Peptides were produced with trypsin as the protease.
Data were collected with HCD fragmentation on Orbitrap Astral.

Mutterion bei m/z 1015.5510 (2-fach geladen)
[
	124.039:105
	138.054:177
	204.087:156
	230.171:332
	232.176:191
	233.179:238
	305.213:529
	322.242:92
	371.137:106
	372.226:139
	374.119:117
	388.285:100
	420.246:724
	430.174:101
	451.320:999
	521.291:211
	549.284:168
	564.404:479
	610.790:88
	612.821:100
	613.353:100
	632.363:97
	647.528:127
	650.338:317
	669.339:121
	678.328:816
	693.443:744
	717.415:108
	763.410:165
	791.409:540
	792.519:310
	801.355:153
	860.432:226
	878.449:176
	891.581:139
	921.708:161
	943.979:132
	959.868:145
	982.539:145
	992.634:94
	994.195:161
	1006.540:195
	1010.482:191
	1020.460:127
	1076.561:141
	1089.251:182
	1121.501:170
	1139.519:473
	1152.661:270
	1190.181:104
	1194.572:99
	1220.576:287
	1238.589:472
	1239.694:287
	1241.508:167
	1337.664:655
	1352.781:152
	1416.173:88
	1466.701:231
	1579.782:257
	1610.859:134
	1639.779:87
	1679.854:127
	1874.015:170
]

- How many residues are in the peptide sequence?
  Its length is 12 residues.

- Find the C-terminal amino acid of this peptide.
  Residue: lysine (K).

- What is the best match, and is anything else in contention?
  [+304.2071]-DEELSC[+57.0215]TVVELK[+304.2071] - 0.99

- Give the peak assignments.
  305.213 intact tag | 420.246 b1+ | 451.320 y1+ | 521.291 a2+ | 549.284 b2+ | 564.404 y2+ | 650.338 a3+ | 678.328 b3+ | 693.443 y3+ | 791.409 b4+ | 792.519 y4+ | 860.432 b5-H2O+ | 878.449 b5+ | 891.581 y5+ | 992.634 y6+ | 1006.540 p-H2O++ | 1020.460 b6-H2O+ | 1121.501 b7-H2O+ | 1139.519 b7+ | 1152.661 y7+ | 1220.576 b8-H2O+ | 1238.589 b8+ | 1239.694 y8+ | 1337.664 b9+ | 1352.781 y9+ | 1466.701 b10+ | 1579.782 b11+ | 1610.859 y11+

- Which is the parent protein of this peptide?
  Alpha-1-antichymotrypsin (SERPINA3, P01011), residues 256 to 267.

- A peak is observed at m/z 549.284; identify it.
  Assignment for m/z 549.284: b2+, i.e. the first 2 residues (DE), charge 1+.

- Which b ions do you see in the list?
  b1, b2, b3, b4, b5, b7, b8, b9, b10 and b11.